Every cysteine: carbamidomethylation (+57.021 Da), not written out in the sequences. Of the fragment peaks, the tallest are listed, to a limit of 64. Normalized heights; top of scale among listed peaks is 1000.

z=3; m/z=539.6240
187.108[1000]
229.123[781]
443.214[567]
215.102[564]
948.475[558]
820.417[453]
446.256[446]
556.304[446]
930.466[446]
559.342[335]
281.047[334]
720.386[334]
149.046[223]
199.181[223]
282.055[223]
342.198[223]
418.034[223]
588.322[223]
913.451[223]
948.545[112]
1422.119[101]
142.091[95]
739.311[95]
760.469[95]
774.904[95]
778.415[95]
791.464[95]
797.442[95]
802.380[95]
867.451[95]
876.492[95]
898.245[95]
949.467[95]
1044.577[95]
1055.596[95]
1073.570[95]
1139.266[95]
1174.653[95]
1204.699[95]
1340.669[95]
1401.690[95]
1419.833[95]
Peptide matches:
#1 DVVELLQTCLDALK - confident
Theoretical neutral mass: 1615.8491 Da | Share of listed intensity explained: 52% | Bonds covered: 7 of 13 | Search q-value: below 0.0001 | Neutral mass: 1615.850 Da
Peak assignments:
a2 187.108
b2 215.102
int VEL 342.198
b4 443.214
y4 446.256
b5 556.304
y5 559.342
b7 797.442
y7 820.417
y8-H2O 930.466
y8 948.475
y10 1174.653

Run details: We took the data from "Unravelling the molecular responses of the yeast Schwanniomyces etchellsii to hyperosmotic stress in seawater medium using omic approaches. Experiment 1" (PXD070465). The peptides come from proteins digested with trypsin. Acquired on TripleTOF 6600+.